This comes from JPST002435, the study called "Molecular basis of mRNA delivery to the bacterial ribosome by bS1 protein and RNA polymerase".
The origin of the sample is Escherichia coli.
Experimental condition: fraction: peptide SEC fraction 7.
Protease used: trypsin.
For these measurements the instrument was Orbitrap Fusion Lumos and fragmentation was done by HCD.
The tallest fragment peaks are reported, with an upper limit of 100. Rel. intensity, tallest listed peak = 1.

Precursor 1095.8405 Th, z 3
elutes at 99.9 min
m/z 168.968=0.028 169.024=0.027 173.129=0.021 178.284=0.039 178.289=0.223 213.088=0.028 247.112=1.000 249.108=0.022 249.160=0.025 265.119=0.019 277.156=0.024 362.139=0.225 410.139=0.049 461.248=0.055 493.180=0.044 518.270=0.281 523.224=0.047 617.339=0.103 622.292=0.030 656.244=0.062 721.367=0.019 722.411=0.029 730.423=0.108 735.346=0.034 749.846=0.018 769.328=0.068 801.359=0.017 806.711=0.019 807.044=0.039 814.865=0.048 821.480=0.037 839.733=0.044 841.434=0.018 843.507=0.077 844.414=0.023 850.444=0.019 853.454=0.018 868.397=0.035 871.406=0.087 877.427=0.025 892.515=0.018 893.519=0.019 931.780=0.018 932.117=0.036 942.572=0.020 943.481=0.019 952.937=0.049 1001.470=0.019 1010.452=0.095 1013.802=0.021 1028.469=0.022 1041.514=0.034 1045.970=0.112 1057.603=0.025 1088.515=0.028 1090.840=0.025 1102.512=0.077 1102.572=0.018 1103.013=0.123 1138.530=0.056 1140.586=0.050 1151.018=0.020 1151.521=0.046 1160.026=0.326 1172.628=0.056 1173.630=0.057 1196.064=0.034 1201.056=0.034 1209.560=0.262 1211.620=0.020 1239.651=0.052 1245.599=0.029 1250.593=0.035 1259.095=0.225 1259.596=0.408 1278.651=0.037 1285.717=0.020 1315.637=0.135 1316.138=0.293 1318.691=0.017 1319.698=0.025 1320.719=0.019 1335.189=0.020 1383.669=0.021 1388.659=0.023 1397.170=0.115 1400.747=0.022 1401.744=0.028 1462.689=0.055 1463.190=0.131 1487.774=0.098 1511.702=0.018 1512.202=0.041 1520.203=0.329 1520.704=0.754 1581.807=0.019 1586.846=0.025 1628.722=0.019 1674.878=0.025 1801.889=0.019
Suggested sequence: TYLNGDHVTHPDFMLYDALDVVLYMDPM
ID confidence: 0.99
Molecular formula: C149H217N33O45S3
Error: +3.9 ppm
Share of listed intensity explained: 70%
Bonds covered: 17 of 27
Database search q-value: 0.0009
Organism: Schistosoma japonicum
Termini: one end was not made by the enzyme
Order not fixed by the main ion series: T1-Y2, L3-H7, V8-T9, P11-M14, P27-M28
Labelled peaks: 247.112 y(2) | 362.139 y(3) | 493.180 y(4) | 656.244 y(5) | 769.328 y(6) | 868.397 y(7) | 265.119 b(2) | 801.359 b(7) | 1001.470 b(9) | 1138.530 b(10) | 1628.722 b(14) | 814.865 b(14)(2+) | 871.406 b(15)(2+) | 952.937 b(16)(2+) | 1010.452 b(17)(2+) | 1045.970 b(18)(2+) | 1102.512 b(19)(2+) | 1160.026 b(20)(2+) | 1209.560 b(21)(2+) | 1259.095 b(22)(2+) | 1315.637 b(23)(2+) | 1397.170 b(24)(2+) | 1462.689 b(25)(2+) | 1520.203 b(26)(2+) | 1151.018 b(20)-H2O(2+) | 1151.521 b(20)-NH3(2+) | 1201.056 b(21)-NH3(2+) | 1250.593 b(22)-NH3(2+) | 1388.659 b(24)-NH3(2+) | 1511.702 b(26)-NH3(2+) | 213.088 internal-PD | 249.160 internal-YL-CO | 277.156 internal-YL | 410.139 internal-YMD | 523.224 internal-MLYD | 1103.013 b(19)(2+) iso1 | 1259.596 b(22)(2+) iso1 | 1316.138 b(23)(2+) iso1 | 1463.190 b(25)(2+) iso1 | 1512.202 b(26)-NH3(2+) iso1 | 1520.704 b(26)(2+) iso1